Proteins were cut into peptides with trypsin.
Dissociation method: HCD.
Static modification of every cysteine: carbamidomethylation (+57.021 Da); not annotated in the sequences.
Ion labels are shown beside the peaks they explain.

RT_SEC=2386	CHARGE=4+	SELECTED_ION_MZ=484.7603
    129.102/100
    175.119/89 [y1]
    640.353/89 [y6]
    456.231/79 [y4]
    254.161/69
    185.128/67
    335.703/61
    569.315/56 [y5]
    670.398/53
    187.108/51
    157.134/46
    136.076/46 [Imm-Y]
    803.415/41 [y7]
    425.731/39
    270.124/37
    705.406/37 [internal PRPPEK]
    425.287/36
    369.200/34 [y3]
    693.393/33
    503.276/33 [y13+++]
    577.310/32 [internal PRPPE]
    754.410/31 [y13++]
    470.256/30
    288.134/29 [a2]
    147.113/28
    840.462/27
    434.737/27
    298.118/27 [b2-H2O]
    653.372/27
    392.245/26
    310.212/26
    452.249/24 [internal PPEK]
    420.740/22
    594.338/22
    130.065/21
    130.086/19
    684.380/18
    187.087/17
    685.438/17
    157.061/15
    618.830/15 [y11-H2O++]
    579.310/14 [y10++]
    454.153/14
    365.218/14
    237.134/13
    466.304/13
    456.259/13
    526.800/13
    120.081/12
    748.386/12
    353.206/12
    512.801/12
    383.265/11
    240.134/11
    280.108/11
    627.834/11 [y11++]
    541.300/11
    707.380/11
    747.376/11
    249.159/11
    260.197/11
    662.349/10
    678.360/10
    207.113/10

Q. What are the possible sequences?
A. EWIPRPPEKYALSGHR
Conf.: almost certain, 99%

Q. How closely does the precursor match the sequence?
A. Calculated m/z 484.7602 implies an error of +0.3 ppm.

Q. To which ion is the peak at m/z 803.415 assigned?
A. The ion observed at m/z 803.415 is y7. It represents the last 7 residues (YALSGHR), charge 1+.

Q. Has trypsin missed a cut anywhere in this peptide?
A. After K9; 1 in total.